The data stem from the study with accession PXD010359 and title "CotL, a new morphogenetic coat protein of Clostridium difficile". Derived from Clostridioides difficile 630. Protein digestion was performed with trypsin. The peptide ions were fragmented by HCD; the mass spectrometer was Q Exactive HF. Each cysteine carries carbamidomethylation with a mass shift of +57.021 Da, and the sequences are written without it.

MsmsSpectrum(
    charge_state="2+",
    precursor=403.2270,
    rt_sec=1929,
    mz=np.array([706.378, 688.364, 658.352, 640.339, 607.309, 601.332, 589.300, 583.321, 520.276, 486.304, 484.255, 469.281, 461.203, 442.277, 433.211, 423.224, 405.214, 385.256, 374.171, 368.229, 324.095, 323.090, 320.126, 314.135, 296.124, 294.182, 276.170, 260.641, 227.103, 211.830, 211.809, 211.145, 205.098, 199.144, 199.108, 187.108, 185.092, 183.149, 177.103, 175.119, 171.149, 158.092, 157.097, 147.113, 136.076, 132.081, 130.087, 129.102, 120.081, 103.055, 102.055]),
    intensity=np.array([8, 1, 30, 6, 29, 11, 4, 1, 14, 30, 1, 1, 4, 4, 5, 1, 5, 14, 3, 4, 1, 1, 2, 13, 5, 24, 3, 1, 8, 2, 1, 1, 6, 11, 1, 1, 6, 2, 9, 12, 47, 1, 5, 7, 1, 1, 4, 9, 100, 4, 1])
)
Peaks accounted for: 147.113 -> y1 +K | 294.182 -> y2 +F | 423.224 -> y3 +E | 520.276 -> y4 +P | 260.641 -> y4^2+ | 607.309 -> y5 +S | 706.378 -> y6 +V | 199.144 -> b2 +VV | 129.102 -> y1-18 | 130.087 -> y1-17 | 276.170 -> y2-18 | 405.214 -> y3-18 | 589.300 -> y5-18 | 688.364 -> y6-18 | 171.149 -> a2 | 157.097 -> internal-SP-28 | 185.092 -> internal-SP | 187.108 -> internal-VS | 199.108 -> internal-PE-28 | 227.103 -> internal-PE | 296.124 -> internal-SPE-18 | 314.135 -> internal-SPE | 374.171 -> internal-PEF | 461.203 -> internal-SPEF | 102.055 -> imm. E | 120.081 -> imm. F
Sequence: VVSPEFK (99%)
PTMs: none
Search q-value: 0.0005
From protein: Phosphoribosylformylglycinamidine synthase (purL, Q18CW3)
Organism: Clostridioides difficile
Measured neutral mass: 804.439 Da
Residues the ladder does not order: none
Likely interfering peptide: FGDTPIR (2+, m/z 403.21): 175.119 -> y1 | 205.098 -> b2 | 320.126 -> b3 | 385.256 -> y3 | 486.304 -> y4 | 601.332 -> y5 | 658.352 -> y6